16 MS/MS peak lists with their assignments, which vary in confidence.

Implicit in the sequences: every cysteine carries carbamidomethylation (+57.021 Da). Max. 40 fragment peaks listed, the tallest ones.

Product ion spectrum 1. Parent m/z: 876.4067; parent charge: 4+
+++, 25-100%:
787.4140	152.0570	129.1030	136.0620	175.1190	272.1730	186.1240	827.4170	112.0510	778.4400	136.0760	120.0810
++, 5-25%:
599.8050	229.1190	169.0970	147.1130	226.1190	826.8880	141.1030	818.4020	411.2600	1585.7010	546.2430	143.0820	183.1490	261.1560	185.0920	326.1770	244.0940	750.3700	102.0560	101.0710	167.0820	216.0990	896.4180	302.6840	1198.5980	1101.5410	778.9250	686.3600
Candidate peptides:
  IDAPDAQNAPLDQSQLTGESAT[+79.9663]PPAATEEIENK via the M+1 peak 25%
  IDAPDAQNAPLDQS[+79.9663]QLTGESATPPAATEEIENK via the M+1 peak 15%
  IDAPDAQNAPLDQSQLTGES[+79.9663]ATPPAATEEIENK via the M+1 peak 10%
  IDAPDAQNAPLDQSQLT[+79.9663]GESATPPAATEEIENK via the M+1 peak 5%
  something else 45%
Localization is not certain.
Explained peaks (first sequence): [(101.07, "imm. Q"), (102.06, "imm. E"), (129.10, "y1-H2O"), (147.11, "y1"), (229.12, "b2"), (261.16, "y2"), (599.81, "y11++"), (896.42, "b9"), (1101.54, "y10"), (1198.60, "y11")]

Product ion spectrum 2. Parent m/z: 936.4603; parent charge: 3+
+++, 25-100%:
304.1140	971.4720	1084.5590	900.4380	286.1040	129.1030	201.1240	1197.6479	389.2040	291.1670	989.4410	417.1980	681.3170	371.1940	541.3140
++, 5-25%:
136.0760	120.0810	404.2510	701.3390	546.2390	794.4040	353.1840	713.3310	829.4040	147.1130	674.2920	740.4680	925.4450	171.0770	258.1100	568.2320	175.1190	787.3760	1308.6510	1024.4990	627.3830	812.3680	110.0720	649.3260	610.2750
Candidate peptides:
  KNASIILYGDGASNQGQVFESFNM[+15.9949]AK via the M+2 peak 55%
  something else 45%
Explained peaks: [(120.08, "imm. F"), (129.10, "y1-H2O"), (136.08, "imm. Y"), (147.11, "y1"), (201.12, "y2-NH3"), (627.38, "b6"), (713.33, "y6"), (740.47, "b7"), (925.45, "y8-CH4SO"), (989.44, "y8")]

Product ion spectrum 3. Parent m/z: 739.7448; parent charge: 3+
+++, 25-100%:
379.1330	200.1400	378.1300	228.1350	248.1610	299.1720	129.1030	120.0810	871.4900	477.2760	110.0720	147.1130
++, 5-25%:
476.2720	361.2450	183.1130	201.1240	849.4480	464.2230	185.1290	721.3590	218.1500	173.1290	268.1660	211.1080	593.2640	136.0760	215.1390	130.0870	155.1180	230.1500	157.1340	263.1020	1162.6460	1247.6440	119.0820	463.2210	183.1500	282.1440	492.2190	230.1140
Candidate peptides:
  NLAILTVDDVYKPDKALEAK via the M+1 peak 90%
Theoretical neutral mass: 2215.2100 Da
Protein's organism: Neurospora crassa
Explained peaks: [(129.10, "y1-H2O"), (130.09, "y1-NH3"), (136.08, "imm. Y"), (147.11, "y1"), (200.14, "a2"), (201.12, "y2-NH3"), (211.11, "b2-NH3"), (218.15, "y2"), (228.14, "b2"), (282.14, "b3-NH3"), (299.17, "b3"), (871.49, "y8"), (1162.65, "y10")]

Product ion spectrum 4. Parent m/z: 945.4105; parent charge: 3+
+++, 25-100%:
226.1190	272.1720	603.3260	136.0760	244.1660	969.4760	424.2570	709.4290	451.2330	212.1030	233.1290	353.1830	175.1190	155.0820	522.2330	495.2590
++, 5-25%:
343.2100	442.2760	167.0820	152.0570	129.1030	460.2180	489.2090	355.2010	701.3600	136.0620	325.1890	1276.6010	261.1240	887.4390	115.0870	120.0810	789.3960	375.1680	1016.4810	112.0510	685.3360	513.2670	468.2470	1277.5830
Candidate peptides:
  YAPGAPQPSTPNYN[+0.9840]PYET[+79.9663]NSPYAPR via the M+1 peak 30%
  YAPGAPQPSTPN[+0.9840]YNPYET[+79.9663]NSPYAPR via the M+1 peak 30%
  YAPGAPQPSTPNYNPYETNS[+79.9663]PYAPR via the M+2 peak 20%
  YAPGAPQPSTPNYNPYET[+79.9663]NSPYAPR via the M+2 peak 5%
Protein's organism: Neurospora crassa
Explained peaks (first sequence): [(136.08, "imm. Y"), (175.12, "y1"), (226.12, "int APG"), (272.17, "y2"), (343.21, "y3"), (375.17, "int PNY"), (451.23, "int PGAPQ"), (460.22, "b5"), (603.33, "y5"), (685.34, "b7"), (887.44, "y8-H3PO4"), (1016.48, "y9-H3PO4"), (1276.60, "y11-H3PO4")]

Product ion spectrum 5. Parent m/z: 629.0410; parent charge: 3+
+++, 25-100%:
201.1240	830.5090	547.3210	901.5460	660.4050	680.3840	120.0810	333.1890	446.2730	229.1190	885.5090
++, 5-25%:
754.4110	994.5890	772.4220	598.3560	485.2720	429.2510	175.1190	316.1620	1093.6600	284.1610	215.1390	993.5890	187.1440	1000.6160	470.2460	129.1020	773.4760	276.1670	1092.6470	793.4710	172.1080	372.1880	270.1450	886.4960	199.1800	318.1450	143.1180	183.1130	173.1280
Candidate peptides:
  AGKDLISSLVAGLLTIGSR[+14.0157] 80%
  something else 20%
Explained peaks: [(120.08, "b3-H2O++"), (172.11, "y1-NH3"), (173.13, "int IS-CO"), (183.11, "int IS-H2O"), (187.14, "int LT-CO"), (201.12, "int IS"), (215.14, "int LT"), (229.12, "int DL"), (276.17, "y2"), (316.16, "y3-NH3"), (333.19, "y3"), (372.19, "b4"), (429.25, "y4-NH3"), (446.27, "y4"), (485.27, "b5"), (547.32, "y5"), (598.36, "b6"), (660.41, "y6"), (754.41, "b8-H2O"), (772.42, "b8"), (830.51, "y8"), (885.51, "b9"), (901.55, "y9"), (1000.62, "y10")]

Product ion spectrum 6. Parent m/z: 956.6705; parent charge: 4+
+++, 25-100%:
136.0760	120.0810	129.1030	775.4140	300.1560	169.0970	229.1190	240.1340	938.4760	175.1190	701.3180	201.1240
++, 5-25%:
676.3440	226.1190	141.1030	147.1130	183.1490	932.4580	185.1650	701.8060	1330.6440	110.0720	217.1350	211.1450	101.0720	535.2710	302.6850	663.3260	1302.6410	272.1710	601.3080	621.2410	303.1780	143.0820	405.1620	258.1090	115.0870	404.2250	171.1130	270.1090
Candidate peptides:
  RYDGAIVYYTGAPFCTDLSGDPGDMS[+79.9663]PTAQMTAGR via the M+2 peak 85%
  something else 15%
Theoretical neutral mass: 3820.6209 Da
Protein's organism: Neurospora crassa
Explained peaks: [(101.07, "imm. Q"), (120.08, "imm. F"), (136.08, "imm. Y"), (141.10, "int AP-CO"), (169.10, "int AP"), (175.12, "y1"), (201.12, "int LS"), (226.12, "int GAP"), (229.12, "int DL"), (270.11, "int GDP"), (303.18, "y3"), (404.23, "y4"), (405.16, "int PFC"), (535.27, "y5"), (663.33, "y6"), (676.34, "b6"), (701.32, "y14-H3PO4++"), (775.41, "b7"), (932.46, "y9"), (938.48, "b8"), (1330.64, "b12")]

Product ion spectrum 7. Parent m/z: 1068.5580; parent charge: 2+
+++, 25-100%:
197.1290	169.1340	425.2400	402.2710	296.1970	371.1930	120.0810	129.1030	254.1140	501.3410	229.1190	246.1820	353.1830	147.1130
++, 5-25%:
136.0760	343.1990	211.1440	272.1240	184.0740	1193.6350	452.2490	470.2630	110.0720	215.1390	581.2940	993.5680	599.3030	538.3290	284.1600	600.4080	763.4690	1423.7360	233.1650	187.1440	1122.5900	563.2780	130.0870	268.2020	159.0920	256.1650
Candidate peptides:
  SSPVVELTEAETEYVVGVVK via the M+1 peak 99%
Theoretical neutral mass: 2134.1045 Da
Protein's organism: Neurospora crassa
Explained peaks: [(129.10, "y1-H2O"), (130.09, "y1-NH3"), (136.08, "imm. Y"), (147.11, "y1"), (169.13, "int PV-CO"), (187.14, "int LT-CO"), (197.13, "int PV"), (215.14, "int LT"), (229.12, "int VE"), (246.18, "y2"), (254.11, "b3-H2O"), (256.17, "int VVG"), (272.12, "b3"), (284.16, "int SPV"), (296.20, "int PVV"), (343.20, "a4"), (353.18, "b4-H2O"), (371.19, "b4"), (402.27, "y4"), (425.24, "int PVVE"), (452.25, "b5-H2O"), (470.26, "b5"), (501.34, "y5"), (581.29, "b6-H2O"), (599.30, "b6"), (600.41, "y6"), (763.47, "y7"), (993.57, "y9"), (1122.59, "y10"), (1193.64, "y11"), (1423.74, "y13")]

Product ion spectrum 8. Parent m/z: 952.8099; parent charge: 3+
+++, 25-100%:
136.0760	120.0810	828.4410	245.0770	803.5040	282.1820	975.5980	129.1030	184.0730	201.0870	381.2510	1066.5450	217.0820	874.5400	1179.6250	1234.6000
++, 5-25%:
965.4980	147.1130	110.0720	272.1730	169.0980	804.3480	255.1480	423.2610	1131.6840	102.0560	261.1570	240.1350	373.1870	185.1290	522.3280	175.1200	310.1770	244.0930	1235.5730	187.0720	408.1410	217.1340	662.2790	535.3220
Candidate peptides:
  DEYPFGASSDAALAEAEGVTAPAIVLYK via the M+1 peak 90%
Theoretical neutral mass: 2854.3913 Da
Protein's organism: Neurospora crassa
Explained peaks: [(102.06, "imm. E"), (120.08, "imm. F"), (129.10, "y1-H2O"), (136.08, "imm. Y"), (147.11, "y1"), (169.10, "int AP"), (185.13, "int AL"), (187.07, "int DA"), (201.09, "int AE"), (217.08, "a2"), (240.14, "int APA"), (245.08, "b2"), (282.18, "int PAI"), (310.18, "y2"), (373.19, "int PFGA"), (381.25, "int PAIV"), (408.14, "b3"), (423.26, "y3"), (522.33, "y4"), (803.50, "y7"), (874.54, "y8"), (975.60, "y9"), (1131.68, "y11")]

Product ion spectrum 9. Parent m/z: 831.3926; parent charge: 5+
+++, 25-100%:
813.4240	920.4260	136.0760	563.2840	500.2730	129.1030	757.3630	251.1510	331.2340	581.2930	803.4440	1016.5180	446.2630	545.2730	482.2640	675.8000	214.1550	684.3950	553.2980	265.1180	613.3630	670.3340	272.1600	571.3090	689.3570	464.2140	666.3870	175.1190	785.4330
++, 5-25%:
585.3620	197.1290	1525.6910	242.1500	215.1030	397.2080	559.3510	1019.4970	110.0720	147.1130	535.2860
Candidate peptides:
  QIYSAWCQDHTGSPKPHATSPLPSPTNSSVYSGYFQR via the M+1 peak 55%
  something else 45%
Explained peaks: [(110.07, "imm. H"), (136.08, "imm. Y"), (175.12, "y1"), (214.16, "a2"), (242.15, "b2"), (535.29, "a5"), (545.27, "b5-H2O"), (563.28, "b5"), (670.33, "y5"), (757.36, "y6"), (920.43, "y7"), (1019.50, "y8")]

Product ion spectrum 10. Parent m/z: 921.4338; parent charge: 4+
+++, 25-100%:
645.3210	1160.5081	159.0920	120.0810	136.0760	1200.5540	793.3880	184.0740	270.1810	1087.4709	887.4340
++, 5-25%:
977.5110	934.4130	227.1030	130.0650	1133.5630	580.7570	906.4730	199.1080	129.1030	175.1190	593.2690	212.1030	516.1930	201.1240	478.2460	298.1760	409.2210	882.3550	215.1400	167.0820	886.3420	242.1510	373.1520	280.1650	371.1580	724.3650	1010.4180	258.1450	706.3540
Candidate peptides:
  LGVLSPDFTPNYTNEFLDWALQPESSDPTGDQK via the M+1 peak 25%
  LGVLSPDFTPNYTN[+0.9840]EFLDWALQPESSDPTGDQK 15%
  LGVLSPDFTPN[+0.9840]YTNEFLDWALQPESSDPTGDQK 15%
  something else 45%
The extra dalton could be deamidation or an isotope peak.
Explained peaks (first sequence): [(120.08, "imm. F"), (129.10, "y1-H2O"), (136.08, "imm. Y"), (159.09, "imm. W"), (199.11, "int TP"), (201.12, "int LS"), (212.10, "int PN"), (227.10, "int PE"), (242.15, "int LQ"), (258.15, "y2-NH3"), (270.18, "b3"), (280.17, "int LSP-H2O"), (298.18, "int LSP"), (371.16, "int DPTG"), (373.15, "int DWA"), (516.19, "int PESSD"), (580.76, "y11++"), (645.32, "y6"), (934.41, "y9"), (1160.51, "y11")]

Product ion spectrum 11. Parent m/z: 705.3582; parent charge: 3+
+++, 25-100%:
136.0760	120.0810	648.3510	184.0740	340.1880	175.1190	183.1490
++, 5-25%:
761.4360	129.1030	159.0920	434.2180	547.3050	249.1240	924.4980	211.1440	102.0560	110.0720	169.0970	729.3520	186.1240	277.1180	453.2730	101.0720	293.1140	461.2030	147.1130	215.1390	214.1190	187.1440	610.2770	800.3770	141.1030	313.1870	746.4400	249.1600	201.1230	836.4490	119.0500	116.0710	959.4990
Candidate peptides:
  FEPIELPAYEYITLMQR via the M+1 peak 90%
Theoretical neutral mass: 2112.0602 Da
Protein's organism: Neurospora crassa
Explained peaks: [(101.07, "imm. Q"), (102.06, "imm. E"), (120.08, "imm. F"), (136.08, "imm. Y"), (141.10, "int PA-CO"), (169.10, "int PA"), (175.12, "y1"), (183.15, "int PI-CO"), (187.14, "int IT-CO"), (211.14, "int PI"), (215.14, "int IT"), (249.12, "a2"), (277.12, "b2"), (293.11, "int YE"), (340.19, "int EPI"), (434.22, "y3"), (453.27, "int PIEL"), (461.20, "int PAYE"), (547.31, "y4"), (648.35, "y5"), (761.44, "y6"), (924.50, "y7")]

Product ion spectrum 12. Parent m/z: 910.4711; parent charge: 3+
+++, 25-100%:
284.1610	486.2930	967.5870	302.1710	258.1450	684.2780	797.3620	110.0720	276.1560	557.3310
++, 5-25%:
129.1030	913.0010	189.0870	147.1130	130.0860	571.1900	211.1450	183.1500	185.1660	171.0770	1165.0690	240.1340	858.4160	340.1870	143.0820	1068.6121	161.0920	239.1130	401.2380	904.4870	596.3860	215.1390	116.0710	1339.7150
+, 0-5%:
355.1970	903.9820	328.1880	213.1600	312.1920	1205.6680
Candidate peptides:
  STLVDSWDPEKQHHTPLTVAPIEK via the M+1 peak 90%
Theoretical neutral mass: 2727.3868 Da
Protein's organism: Neurospora crassa
Explained peaks: [(110.07, "imm. H"), (129.10, "y1-H2O"), (130.09, "y1-NH3"), (147.11, "y1"), (161.09, "a2"), (171.08, "b2-H2O"), (183.15, "int PL-CO"), (185.17, "int LV-CO"), (189.09, "b2"), (211.15, "int PL"), (213.16, "int LV"), (215.14, "int TL"), (239.11, "int HT"), (258.15, "y2-H2O"), (276.16, "y2"), (284.16, "b3-H2O"), (302.17, "b3"), (312.19, "int TPL"), (328.19, "int LVD"), (340.19, "int PIE"), (355.20, "int PEK"), (401.24, "b4"), (486.29, "y4"), (557.33, "y5"), (904.49, "y16-NH3++"), (913.00, "y16++"), (967.59, "y9")]

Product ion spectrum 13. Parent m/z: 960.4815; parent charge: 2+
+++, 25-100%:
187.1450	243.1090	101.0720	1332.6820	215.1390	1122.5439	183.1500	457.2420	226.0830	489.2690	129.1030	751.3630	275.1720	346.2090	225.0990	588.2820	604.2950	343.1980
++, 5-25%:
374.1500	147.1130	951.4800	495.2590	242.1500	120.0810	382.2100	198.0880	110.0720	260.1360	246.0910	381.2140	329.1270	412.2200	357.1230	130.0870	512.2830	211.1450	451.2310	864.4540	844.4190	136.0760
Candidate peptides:
  TLQNMPIGNSLFDE[+14.0157]AGAK 90%
Theoretical neutral mass: 1918.9459 Da
Protein's organism: Neurospora crassa
Explained peaks: [(101.07, "imm. Q"), (120.08, "imm. F"), (129.10, "y1-H2O"), (130.09, "y1-NH3"), (147.11, "y1"), (183.15, "int PI-CO"), (187.15, "a2"), (211.15, "int PI"), (215.14, "b2"), (242.15, "int LQ"), (243.11, "int QN"), (246.09, "int NM"), (275.17, "y3"), (343.20, "b3"), (346.21, "y4"), (374.15, "int QNM"), (382.21, "int PIGN"), (457.24, "b4"), (489.27, "y5"), (588.28, "b5"), (604.30, "y6"), (751.36, "y7"), (864.45, "y8"), (951.48, "y9"), (1122.54, "y11"), (1332.68, "y13")]

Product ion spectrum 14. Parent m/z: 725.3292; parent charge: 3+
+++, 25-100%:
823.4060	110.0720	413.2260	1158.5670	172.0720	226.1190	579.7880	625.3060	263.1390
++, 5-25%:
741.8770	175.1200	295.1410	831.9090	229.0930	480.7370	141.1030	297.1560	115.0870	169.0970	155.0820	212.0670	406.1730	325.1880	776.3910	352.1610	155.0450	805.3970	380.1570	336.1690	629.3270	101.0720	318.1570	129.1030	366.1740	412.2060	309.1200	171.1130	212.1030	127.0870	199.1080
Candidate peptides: not identified

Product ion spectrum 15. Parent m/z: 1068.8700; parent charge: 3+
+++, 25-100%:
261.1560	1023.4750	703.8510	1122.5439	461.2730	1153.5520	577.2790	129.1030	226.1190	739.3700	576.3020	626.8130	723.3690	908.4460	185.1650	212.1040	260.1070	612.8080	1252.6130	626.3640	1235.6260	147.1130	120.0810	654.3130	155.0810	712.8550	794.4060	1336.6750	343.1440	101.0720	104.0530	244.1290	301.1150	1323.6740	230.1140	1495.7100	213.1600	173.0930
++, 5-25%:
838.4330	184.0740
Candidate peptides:
  VIQERPDEEGVATALMQTLVDNAFDSLNK via the M+1 peak 98%
Theoretical neutral mass: 3202.5816 Da
Protein's organism: Neurospora crassa
Explained peaks: [(101.07, "imm. Q"), (104.05, "imm. M"), (120.08, "imm. F"), (129.10, "y1-H2O"), (147.11, "y1"), (155.08, "int AT-H2O"), (173.09, "int AT"), (185.17, "a2"), (212.10, "int QT-H2O"), (213.16, "b2"), (230.11, "int QT"), (244.13, "y2-NH3"), (260.11, "int MQ"), (261.16, "y2"), (301.12, "int DNA"), (461.27, "y4"), (576.30, "y5"), (577.28, "b10++"), (626.36, "b5"), (626.81, "b11++"), (703.85, "b13-H2O++"), (712.86, "b13++"), (723.37, "y6"), (739.37, "b14-H2O++"), (794.41, "y7"), (908.45, "y8"), (1023.48, "y9"), (1122.54, "y10"), (1153.55, "b10"), (1235.63, "y11"), (1252.61, "b11"), (1336.68, "y12")]

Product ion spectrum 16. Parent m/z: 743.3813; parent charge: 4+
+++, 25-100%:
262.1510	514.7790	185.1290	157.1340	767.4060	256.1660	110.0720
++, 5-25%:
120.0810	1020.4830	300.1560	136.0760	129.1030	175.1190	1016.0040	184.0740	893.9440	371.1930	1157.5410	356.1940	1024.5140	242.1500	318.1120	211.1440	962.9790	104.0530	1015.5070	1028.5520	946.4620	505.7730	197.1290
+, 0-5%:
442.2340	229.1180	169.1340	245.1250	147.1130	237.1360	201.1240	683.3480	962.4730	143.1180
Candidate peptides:
  LAAIDAMVHPFFDELRDPSTRLPDSR via the M+1 peak 60%
  something else 40%
Explained peaks: [(104.05, "imm. M"), (110.07, "imm. H"), (120.08, "imm. F"), (157.13, "a2"), (175.12, "y1"), (185.13, "b2"), (201.12, "int ID-CO"), (211.14, "int LP"), (229.12, "int ID"), (237.14, "int VH"), (245.13, "y2-NH3"), (256.17, "b3"), (262.15, "y2"), (300.16, "int AID"), (318.11, "int DAM"), (371.19, "int AAID"), (505.77, "y9-H2O++"), (514.78, "y9++"), (683.35, "y17+++"), (767.41, "b8-H2O"), (893.94, "y15-NH3++"), (962.47, "b17-H2O++"), (962.98, "b17-H2O++ 13C"), (1015.51, "y17-H2O++"), (1016.00, "y17-NH3++"), (1024.51, "y17++"), (1028.55, "y9")]

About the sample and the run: Derived from Neurospora crassa. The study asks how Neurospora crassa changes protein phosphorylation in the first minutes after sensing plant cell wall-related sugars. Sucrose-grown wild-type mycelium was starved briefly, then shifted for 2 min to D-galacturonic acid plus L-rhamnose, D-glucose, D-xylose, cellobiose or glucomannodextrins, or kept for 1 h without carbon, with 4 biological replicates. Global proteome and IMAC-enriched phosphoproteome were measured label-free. Enzyme used for proteolysis: trypsin. For these measurements the instrument was Q Exactive.